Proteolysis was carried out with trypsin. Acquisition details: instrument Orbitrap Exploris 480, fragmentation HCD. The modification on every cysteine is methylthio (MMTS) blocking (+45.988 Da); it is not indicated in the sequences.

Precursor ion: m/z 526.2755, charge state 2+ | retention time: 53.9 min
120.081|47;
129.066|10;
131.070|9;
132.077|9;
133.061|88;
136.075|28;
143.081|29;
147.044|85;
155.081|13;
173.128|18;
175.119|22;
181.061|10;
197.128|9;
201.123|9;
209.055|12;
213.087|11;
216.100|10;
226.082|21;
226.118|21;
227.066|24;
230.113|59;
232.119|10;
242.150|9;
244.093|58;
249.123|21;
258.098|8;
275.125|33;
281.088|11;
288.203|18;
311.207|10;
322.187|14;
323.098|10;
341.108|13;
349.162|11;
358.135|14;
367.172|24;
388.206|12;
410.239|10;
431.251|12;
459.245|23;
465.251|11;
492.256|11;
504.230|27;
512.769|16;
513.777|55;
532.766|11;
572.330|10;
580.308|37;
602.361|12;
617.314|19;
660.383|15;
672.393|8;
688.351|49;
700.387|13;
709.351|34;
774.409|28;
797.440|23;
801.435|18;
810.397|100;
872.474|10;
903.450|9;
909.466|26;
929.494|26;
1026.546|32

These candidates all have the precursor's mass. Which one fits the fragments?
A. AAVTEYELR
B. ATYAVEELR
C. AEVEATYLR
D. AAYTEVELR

Answer: A
Number of matched b and y ions: 8 for A, 2 for B, 2 for C and 4 for D.

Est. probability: 0.99
Fragment annotation:
- y6, 810.397
- y4, 580.308
- y5, 709.351
- b2, 143.081
- Imm-Y, 136.075
- y7, 909.466
- y1, 175.119
- y2, 288.203
- b3, 242.150